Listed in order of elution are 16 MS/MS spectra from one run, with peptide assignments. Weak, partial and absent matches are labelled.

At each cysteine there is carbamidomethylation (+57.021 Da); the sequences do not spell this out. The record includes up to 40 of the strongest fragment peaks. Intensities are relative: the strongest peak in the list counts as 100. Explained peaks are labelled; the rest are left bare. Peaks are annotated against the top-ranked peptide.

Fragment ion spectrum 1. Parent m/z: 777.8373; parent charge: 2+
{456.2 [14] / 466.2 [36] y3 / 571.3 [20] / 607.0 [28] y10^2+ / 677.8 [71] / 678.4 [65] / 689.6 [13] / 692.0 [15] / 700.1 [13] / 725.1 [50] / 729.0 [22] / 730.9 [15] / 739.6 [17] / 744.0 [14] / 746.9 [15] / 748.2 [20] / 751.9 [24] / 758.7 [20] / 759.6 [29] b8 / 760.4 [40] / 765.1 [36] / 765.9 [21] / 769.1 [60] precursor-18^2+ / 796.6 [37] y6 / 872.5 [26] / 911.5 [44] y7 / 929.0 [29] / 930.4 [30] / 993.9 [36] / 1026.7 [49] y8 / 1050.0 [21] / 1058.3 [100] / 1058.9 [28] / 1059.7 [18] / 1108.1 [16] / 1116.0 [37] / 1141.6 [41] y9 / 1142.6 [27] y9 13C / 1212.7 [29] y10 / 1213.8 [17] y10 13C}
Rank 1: AEAAADDDNTDKYR (confidence 0.99)
Precursor error: +0.4 ppm
Share of listed intensity explained: 32%
Backbone bonds with an ion: 6 of 13
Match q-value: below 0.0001
Organism: Eubacterium limosum
Neutral mass: 1553.660 Da

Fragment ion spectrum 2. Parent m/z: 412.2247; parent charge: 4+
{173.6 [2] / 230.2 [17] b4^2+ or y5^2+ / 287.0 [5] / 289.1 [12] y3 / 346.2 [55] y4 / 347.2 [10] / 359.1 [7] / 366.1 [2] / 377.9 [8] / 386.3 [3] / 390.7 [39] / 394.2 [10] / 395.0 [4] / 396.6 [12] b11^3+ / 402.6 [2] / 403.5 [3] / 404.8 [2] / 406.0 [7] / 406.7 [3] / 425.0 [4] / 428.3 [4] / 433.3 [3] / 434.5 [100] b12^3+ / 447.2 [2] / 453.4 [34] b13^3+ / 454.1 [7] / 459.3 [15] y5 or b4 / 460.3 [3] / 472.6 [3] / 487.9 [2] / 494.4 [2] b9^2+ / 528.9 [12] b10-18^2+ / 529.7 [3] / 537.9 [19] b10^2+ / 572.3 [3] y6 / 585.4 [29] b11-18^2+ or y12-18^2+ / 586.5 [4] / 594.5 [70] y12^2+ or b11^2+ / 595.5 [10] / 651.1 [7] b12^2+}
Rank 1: SPHHTISNISLIGGGR (confidence 0.99)
Precursor error: +0.1 ppm
Share of listed intensity explained: 72%
Backbone bonds with an ion: 5 of 15
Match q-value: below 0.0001
Neutral mass: 1644.870 Da

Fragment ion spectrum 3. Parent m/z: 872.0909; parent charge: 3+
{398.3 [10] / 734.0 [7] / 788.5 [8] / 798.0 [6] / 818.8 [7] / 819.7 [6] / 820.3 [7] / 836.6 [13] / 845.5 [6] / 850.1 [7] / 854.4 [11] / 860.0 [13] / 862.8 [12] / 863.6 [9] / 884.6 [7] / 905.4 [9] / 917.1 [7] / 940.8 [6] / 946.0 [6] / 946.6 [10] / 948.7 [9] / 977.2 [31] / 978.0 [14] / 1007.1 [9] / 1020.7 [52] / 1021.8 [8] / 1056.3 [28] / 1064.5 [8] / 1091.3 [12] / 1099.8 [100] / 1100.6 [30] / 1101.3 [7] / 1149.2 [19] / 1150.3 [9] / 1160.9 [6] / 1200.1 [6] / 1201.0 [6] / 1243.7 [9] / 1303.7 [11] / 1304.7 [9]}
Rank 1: none found
Neutral mass: 2613.251 Da

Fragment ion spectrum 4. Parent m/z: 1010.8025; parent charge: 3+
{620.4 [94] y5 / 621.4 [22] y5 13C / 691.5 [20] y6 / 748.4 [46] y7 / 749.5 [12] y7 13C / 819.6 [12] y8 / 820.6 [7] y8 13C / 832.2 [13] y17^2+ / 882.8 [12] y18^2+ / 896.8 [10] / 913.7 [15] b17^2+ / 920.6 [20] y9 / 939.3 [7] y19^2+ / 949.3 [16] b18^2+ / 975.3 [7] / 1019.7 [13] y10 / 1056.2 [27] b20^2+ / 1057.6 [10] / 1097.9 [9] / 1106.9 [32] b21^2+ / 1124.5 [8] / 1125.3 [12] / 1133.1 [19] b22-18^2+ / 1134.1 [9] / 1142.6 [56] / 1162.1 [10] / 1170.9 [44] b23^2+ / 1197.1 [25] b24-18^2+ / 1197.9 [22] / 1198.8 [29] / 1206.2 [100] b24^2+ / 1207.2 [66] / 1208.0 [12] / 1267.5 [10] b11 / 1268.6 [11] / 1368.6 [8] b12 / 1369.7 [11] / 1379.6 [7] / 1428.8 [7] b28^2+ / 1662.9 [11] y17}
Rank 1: EMAHDDNMPILTPTSTAADVTAGAPNSFR (confidence 0.90)
Precursor error: -0.1 ppm
Share of listed intensity explained: 67%
Backbone bonds with an ion: 12 of 28
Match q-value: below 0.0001
Organism: Eubacterium limosum
Neutral mass: 3029.386 Da

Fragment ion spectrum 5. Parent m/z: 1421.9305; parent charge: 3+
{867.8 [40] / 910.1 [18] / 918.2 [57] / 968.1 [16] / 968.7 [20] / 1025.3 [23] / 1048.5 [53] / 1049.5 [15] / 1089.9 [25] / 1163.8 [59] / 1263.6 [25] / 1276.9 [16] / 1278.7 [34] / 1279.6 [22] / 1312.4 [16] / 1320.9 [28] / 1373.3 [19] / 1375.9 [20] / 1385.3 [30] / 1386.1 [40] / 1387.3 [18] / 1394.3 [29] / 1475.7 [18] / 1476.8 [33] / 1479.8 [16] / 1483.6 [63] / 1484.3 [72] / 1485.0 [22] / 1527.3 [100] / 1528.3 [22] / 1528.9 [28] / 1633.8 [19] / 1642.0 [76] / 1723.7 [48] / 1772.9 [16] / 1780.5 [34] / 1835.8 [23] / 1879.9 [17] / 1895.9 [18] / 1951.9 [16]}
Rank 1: unknown
Neutral mass: 4262.770 Da

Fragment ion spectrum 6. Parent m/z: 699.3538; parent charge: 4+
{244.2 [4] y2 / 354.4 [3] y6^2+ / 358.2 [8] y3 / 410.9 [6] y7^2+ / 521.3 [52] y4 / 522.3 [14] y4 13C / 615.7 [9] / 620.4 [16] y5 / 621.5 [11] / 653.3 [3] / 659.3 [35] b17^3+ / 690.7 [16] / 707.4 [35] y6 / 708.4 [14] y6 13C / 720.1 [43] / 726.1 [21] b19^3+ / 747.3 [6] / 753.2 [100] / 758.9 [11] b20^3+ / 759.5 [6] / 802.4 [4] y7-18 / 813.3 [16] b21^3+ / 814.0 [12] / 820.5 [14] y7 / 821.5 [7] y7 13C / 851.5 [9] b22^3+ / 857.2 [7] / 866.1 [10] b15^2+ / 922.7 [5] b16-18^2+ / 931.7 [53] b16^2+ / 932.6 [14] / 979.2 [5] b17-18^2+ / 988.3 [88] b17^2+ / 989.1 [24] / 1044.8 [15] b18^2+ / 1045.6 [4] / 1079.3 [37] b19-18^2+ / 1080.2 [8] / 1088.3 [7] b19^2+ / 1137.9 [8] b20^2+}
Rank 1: LTEYSEHKLDLNEGTMILSVYNPK (confidence 0.90)
Precursor error: -1.2 ppm
Share of listed intensity explained: 65%
Backbone bonds with an ion: 8 of 23
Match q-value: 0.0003
Organism: Eubacterium limosum
Neutral mass: 2793.386 Da

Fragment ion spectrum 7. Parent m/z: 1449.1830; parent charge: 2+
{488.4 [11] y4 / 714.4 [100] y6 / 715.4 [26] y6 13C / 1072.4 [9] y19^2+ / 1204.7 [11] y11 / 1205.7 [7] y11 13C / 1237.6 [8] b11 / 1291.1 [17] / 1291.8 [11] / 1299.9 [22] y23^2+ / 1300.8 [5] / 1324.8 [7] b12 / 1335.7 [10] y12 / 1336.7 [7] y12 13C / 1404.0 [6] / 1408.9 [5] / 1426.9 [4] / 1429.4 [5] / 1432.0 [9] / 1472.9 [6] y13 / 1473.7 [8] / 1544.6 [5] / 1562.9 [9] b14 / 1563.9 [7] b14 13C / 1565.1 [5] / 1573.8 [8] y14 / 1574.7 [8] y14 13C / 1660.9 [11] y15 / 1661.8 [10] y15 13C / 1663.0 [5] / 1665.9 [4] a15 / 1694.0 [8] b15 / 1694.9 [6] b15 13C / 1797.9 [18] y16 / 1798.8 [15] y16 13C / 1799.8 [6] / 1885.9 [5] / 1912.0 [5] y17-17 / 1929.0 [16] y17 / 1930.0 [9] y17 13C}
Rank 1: AIDQEVVTLMHSTHMGCASDPESILR (confidence 0.90)
Precursor error: -0.1 ppm
Share of listed intensity explained: 79%
Backbone bonds with an ion: 11 of 25
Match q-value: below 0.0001
Neutral mass: 2896.351 Da

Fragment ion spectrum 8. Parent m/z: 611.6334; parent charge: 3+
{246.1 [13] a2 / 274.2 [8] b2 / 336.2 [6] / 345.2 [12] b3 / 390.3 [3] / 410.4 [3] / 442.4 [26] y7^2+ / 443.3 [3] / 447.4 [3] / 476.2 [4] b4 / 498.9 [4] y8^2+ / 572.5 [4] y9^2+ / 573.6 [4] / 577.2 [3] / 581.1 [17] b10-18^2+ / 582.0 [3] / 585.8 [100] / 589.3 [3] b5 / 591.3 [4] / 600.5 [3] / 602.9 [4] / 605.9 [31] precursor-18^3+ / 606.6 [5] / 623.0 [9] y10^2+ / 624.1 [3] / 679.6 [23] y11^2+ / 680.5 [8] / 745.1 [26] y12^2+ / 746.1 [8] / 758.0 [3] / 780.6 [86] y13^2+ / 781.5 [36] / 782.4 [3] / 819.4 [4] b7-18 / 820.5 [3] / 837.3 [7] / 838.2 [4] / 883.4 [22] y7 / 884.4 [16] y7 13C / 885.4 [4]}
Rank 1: CLAMLTFLPMDEVHR (confidence 0.99)
Precursor error: +0.0 ppm
Share of listed intensity explained: 58%
Backbone bonds with an ion: 7 of 14
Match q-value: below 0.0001
Organism: Eubacterium limosum
Neutral mass: 1831.878 Da

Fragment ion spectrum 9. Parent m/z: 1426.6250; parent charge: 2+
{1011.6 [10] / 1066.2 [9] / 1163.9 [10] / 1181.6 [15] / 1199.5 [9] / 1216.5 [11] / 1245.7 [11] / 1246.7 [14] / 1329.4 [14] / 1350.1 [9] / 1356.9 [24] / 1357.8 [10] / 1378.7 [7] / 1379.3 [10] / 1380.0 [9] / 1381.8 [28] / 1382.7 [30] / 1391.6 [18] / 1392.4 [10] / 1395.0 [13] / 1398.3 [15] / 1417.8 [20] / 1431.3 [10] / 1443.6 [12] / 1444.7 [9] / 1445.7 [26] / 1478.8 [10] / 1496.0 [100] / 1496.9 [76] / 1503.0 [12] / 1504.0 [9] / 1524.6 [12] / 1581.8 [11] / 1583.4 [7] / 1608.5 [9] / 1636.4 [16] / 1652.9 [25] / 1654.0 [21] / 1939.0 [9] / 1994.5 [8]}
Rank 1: not identified
Neutral mass: 2851.235 Da

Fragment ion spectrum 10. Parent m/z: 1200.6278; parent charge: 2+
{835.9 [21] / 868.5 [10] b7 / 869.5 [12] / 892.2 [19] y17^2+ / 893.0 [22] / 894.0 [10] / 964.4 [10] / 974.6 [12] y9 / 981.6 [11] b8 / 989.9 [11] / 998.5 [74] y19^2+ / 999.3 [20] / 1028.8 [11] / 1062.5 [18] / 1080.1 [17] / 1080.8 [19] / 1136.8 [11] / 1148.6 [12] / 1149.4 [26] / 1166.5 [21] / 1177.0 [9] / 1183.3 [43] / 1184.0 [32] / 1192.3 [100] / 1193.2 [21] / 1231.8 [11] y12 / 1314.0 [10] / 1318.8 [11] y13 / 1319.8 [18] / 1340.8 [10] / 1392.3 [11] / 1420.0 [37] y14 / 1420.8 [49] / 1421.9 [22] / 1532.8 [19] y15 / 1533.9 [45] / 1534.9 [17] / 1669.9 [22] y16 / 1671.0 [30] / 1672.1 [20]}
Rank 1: EIYPDIHITSGLSNISFGLPAR (confidence 0.90)
Precursor error: -3.1 ppm
Share of listed intensity explained: 25%
Backbone bonds with an ion: 8 of 21
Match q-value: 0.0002
Organism: Eubacterium limosum
Neutral mass: 2399.241 Da

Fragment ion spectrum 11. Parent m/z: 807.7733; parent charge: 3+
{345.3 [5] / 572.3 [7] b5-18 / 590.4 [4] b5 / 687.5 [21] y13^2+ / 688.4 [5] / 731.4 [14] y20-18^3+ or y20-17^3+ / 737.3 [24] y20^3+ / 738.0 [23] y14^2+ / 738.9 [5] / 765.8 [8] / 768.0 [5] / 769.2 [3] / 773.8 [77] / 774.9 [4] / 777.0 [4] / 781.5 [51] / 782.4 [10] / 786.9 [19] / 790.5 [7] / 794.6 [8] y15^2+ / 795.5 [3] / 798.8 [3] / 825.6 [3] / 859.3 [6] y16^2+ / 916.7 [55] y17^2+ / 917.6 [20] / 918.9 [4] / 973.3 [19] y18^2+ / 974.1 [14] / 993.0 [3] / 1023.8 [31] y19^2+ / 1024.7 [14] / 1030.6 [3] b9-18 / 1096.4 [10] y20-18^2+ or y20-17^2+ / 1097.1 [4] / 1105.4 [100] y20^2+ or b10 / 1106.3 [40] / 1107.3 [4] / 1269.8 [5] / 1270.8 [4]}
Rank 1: VLYTIDELTGLVNATAIM(ox)RPSK (confidence 0.90)
Precursor error: -0.2 ppm
Share of listed intensity explained: 50%
Backbone bonds with an ion: 8 of 21
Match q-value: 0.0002
Neutral mass: 2420.298 Da

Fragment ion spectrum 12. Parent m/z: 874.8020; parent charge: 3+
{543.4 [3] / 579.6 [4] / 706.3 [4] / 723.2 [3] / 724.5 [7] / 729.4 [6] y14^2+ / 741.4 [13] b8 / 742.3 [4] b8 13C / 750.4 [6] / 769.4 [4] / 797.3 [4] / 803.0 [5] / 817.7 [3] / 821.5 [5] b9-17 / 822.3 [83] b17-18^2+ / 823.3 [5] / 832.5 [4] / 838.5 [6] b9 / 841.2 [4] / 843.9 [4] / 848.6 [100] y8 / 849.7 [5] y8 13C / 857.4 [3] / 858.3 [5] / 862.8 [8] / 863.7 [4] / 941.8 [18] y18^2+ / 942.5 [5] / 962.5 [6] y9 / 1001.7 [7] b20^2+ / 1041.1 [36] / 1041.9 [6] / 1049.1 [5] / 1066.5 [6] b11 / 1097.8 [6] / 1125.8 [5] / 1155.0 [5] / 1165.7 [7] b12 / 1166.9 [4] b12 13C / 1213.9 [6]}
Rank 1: QSAVNAGIPVEVPALTLNNLCGSGLK (confidence 0.90)
Precursor error: -0.2 ppm
Share of listed intensity explained: 63%
Backbone bonds with an ion: 7 of 25
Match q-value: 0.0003
Organism: Eubacterium limosum
Neutral mass: 2621.384 Da

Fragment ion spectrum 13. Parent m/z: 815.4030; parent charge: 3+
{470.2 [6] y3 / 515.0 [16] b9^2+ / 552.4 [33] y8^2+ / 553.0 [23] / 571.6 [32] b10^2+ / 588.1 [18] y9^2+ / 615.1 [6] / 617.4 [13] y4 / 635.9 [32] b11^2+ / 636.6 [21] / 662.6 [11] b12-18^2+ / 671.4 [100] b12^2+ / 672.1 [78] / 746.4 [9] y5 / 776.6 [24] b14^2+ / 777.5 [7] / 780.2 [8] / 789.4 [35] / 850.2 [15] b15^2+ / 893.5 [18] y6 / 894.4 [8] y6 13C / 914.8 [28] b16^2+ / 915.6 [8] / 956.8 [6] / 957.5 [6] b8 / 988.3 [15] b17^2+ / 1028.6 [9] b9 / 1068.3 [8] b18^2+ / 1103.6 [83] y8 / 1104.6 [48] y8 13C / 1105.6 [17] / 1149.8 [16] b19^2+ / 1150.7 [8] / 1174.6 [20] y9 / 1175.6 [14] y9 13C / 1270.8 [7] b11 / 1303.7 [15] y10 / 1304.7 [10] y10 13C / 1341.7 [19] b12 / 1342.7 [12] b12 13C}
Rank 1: RLPFEEGQALEAPIFEFCYK (confidence 0.99)
Precursor error: -0.4 ppm
Share of listed intensity explained: 75%
Backbone bonds with an ion: 11 of 19
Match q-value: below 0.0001
Organism: Eubacterium limosum
Neutral mass: 2443.187 Da

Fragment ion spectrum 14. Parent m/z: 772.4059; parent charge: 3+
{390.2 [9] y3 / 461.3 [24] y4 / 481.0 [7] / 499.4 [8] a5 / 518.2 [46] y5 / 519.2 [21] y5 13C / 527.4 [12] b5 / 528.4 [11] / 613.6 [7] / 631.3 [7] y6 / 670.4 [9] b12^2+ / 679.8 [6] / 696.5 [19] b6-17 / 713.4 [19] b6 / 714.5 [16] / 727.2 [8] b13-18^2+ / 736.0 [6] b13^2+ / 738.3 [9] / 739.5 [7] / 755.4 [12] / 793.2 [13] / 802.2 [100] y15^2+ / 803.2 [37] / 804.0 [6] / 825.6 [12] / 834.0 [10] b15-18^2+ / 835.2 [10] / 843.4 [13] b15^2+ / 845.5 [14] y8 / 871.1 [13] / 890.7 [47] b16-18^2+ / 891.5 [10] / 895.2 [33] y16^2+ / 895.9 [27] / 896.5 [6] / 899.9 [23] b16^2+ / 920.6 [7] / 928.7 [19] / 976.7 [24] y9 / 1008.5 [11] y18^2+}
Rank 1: SVINLWPSSNQIMITLGAQDK (confidence 0.90)
Precursor error: -1.4 ppm
Share of listed intensity explained: 66%
Backbone bonds with an ion: 9 of 20
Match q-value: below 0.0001
Neutral mass: 2314.196 Da

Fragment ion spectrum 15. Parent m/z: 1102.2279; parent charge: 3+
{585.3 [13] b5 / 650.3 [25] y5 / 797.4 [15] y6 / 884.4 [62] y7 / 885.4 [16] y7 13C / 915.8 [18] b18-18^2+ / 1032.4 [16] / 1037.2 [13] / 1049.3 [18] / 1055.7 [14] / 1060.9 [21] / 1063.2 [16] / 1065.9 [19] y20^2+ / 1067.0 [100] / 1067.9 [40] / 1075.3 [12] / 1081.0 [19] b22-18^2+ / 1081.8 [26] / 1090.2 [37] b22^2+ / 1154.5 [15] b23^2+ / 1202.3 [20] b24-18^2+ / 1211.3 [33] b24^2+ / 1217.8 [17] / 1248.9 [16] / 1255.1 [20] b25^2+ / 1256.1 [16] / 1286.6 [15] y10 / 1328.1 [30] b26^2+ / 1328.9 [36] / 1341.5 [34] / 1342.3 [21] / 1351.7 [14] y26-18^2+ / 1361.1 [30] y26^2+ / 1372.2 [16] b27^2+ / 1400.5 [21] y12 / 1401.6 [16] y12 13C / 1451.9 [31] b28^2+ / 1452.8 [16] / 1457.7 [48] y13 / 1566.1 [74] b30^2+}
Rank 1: KIETLPIPVIAAVNGFALGGGCELSM(ox)SCDIR (confidence 0.90)
Precursor error: -1.4 ppm
Share of listed intensity explained: 58%
Backbone bonds with an ion: 13 of 30
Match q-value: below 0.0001
Neutral mass: 3303.662 Da

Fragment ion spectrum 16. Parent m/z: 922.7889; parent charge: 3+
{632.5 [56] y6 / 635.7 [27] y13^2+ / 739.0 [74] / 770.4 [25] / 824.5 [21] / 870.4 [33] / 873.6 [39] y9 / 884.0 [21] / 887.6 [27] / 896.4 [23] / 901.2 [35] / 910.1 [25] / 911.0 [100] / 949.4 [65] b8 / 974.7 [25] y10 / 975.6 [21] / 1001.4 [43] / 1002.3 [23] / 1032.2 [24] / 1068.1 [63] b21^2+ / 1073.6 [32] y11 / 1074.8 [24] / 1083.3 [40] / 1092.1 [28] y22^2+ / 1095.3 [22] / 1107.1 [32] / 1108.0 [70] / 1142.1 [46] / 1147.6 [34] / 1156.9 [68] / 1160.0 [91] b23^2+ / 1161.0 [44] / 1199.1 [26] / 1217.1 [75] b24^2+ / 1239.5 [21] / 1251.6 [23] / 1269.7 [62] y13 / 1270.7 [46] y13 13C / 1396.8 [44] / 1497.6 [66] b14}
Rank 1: ASDYFYSDGTSMATPVVTGIAALLSTK (confidence 0.90)
Precursor error: -0.8 ppm
Share of listed intensity explained: 41%
Backbone bonds with an ion: 9 of 26
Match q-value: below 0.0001
Neutral mass: 2765.345 Da

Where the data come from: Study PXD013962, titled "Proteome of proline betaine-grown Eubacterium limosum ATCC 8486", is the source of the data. This one is from Eubacterium limosum. Sample conditions: strain: ATCC 8486; material: cells; medium: defined medium with 50 mM proline betaine; treatment: growth substrate proline betaine. Digestion protease: trypsin. Instrument of acquisition: Orbitrap Fusion. Fragment masses are of low resolution, good to about 0.5 m/z.